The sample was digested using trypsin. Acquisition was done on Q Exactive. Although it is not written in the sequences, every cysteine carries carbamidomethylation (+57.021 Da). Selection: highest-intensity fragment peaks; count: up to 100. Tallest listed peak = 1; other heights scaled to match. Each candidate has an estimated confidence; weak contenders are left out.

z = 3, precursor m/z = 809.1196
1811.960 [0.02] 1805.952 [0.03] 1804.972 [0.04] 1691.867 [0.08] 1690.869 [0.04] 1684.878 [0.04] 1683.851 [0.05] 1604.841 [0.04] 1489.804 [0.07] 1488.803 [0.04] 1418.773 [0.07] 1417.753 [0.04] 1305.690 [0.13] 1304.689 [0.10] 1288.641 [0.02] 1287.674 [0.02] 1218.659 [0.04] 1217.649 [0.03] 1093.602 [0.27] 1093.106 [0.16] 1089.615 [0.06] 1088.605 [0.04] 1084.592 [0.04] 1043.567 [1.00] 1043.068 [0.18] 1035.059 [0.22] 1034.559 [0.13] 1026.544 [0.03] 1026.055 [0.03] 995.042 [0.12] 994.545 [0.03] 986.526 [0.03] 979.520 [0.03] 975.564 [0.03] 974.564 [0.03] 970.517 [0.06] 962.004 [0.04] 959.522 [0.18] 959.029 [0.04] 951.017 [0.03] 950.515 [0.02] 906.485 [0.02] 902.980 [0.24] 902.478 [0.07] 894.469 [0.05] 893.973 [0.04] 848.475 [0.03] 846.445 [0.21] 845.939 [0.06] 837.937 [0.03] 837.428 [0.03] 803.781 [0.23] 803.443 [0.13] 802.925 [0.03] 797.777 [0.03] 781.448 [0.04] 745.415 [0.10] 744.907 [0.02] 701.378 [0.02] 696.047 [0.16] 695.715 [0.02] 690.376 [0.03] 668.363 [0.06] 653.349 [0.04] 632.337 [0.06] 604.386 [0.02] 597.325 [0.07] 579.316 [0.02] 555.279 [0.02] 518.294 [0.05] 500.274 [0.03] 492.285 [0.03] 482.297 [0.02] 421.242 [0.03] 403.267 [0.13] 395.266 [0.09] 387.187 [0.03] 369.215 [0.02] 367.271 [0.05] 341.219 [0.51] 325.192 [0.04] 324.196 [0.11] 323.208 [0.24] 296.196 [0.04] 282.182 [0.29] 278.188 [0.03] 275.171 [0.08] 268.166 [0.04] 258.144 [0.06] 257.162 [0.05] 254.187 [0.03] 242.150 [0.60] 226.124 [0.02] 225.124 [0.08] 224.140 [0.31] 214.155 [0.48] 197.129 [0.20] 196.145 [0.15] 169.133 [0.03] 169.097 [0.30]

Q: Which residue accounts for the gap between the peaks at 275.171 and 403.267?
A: Delta = 128.096; match: lysine (K) (residue mass 128.095).

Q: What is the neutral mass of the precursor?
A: 2424.337 Da [(m/z − 1.00728) × 3].

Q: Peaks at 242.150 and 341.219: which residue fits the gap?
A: A residue mass of 99.068, that of valine (V), matches the observed gap of 99.069.

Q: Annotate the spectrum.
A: 169.097 -> int(PA) | 169.133 -> int(VP-28) | 197.129 -> int(VP) | 214.155 -> a2 | 224.140 -> b2-18 | 225.124 -> b2-17 | 242.150 -> b2 | 257.162 -> y2-18 | 258.144 -> y2-17 | 268.166 -> int(VPA) | 275.171 -> y2 | 282.182 -> int(PAI) | 323.208 -> b3-18 | 324.196 -> b3-17 | 341.219 -> b3 | 387.187 -> int(LSDA) | 395.266 -> int(PAIL) | 403.267 -> y3 | 421.242 -> b4-17 | 482.297 -> int(PAILS) | 492.285 -> b5-17 | 518.294 -> y4 | 597.325 -> int(PAILSD) | 604.386 -> b6-18 | 632.337 -> y5 | 695.715 -> y19^3+ | 744.907 -> y13^2+ | 745.415 -> y6 | 803.443 -> p-17^3+ | 803.781 -> p-17^3+ isotope | 837.428 -> y15-17^2+ | 845.939 -> y15^2+ | 893.973 -> y16-17^2+ | 894.469 -> y16-17^2+ isotope | 902.478 -> y16^2+ | 950.515 -> y17-17^2+ | 951.017 -> y17-17^2+ isotope | 959.029 -> y17^2+ | 974.564 -> y8 | 975.564 -> y8 isotope | 994.545 -> y18^2+ | 1034.559 -> y19-17^2+ | 1035.059 -> y19-17^2+ isotope | 1043.068 -> y19^2+ | 1088.605 -> y9 | 1217.649 -> y10 | 1218.659 -> y10 isotope | 1304.689 -> y11 | 1305.690 -> y11 isotope | 1417.753 -> y12 | 1488.803 -> y13 | 1690.869 -> y15

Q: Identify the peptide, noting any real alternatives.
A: QLVPAILSDALSENKTLNDKQK
Confidence in the match: 99%
Alternatives: n/a